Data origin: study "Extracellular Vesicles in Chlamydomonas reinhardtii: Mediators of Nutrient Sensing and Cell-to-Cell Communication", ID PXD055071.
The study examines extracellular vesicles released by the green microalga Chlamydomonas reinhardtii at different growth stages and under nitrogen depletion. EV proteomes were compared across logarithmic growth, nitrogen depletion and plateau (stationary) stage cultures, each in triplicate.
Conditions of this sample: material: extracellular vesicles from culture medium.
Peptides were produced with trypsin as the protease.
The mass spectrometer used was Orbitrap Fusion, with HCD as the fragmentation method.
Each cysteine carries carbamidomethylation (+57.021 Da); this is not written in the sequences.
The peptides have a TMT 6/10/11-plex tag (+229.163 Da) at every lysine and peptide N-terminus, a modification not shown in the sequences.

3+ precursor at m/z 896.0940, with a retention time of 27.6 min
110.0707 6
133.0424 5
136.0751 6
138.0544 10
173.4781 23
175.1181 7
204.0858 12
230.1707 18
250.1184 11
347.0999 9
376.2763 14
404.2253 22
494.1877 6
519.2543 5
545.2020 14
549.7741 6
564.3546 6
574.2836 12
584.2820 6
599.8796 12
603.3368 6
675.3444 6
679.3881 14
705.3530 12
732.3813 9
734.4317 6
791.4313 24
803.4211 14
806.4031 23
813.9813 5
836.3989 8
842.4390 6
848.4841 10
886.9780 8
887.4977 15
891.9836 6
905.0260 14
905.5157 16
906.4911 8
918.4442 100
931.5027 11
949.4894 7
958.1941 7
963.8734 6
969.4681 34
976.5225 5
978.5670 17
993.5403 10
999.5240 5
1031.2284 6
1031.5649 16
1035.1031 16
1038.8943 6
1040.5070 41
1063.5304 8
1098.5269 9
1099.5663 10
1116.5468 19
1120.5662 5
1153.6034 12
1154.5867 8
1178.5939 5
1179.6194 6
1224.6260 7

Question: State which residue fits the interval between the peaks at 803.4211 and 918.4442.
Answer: Spacing 115.0231 -> aspartate (D), residue mass 115.0269.

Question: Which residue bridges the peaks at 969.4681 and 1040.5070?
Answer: The spacing of 71.0389 matches alanine (A), whose residue mass is 71.0371.

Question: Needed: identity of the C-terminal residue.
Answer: R, that is, arginine.

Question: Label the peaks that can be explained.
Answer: 175.12 = y1 +R | 404.23 = y4 +GAT | 519.25 = y5 +D | 705.35 = y7 +SV | 806.40 = y8 +T | 969.47 = y9 +Y | 1040.51 = y10 +A | 1153.60 = y11 +L | 1224.63 = y12 +A | 836.40 = y16++ | 603.34 = b3 +MEI | 732.38 = b4 +E | 803.42 = b5 +A | 918.44 = b6 +D | 1116.55 = b8 +PT | 1098.53 = b8-H2O | 545.20 = int. PTCAD | 133.04 = imm. C(cam) | 136.08 = imm. Y | 230.17 = cleaved tag

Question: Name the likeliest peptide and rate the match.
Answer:
#1 MEIEADPTCADALAYTSVDGATR - 99%

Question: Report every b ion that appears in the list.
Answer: b3, b4, b5, b6 and b8.